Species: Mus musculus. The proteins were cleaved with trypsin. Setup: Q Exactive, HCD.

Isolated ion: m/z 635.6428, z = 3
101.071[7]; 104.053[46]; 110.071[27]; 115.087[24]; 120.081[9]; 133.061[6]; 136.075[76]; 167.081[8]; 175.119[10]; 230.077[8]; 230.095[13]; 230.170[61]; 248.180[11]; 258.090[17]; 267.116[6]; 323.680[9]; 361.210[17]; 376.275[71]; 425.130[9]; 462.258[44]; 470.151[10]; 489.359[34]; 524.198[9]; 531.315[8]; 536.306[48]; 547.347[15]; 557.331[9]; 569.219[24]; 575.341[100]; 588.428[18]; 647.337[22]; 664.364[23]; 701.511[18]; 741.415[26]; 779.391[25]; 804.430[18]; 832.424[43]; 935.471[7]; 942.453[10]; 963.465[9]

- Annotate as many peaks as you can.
  y(1) (376.275); y(2) (536.306); y(3) (664.364); y(4) (779.391); y(5) (942.453); b(1) (361.210); b(2) (462.258); b(3) (575.341); b(5) (832.424); b(6) (963.465); y(3)-NH3 (647.337); b(3)-H2O (557.331); a(3) (547.347); a(5) (804.430); a(6) (935.471); int(PC[+57.0215]-CO) (230.095); int(PC[+57.0215]) (258.090); imm(Q) (101.071); imm(M) (104.053); imm(Y) (136.075); intact tag (230.170)

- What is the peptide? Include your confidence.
  [+229.1629]-MTLPC[+57.0215]MYDQC[+57.0215]K[+229.1629]
Estimated probability: 99%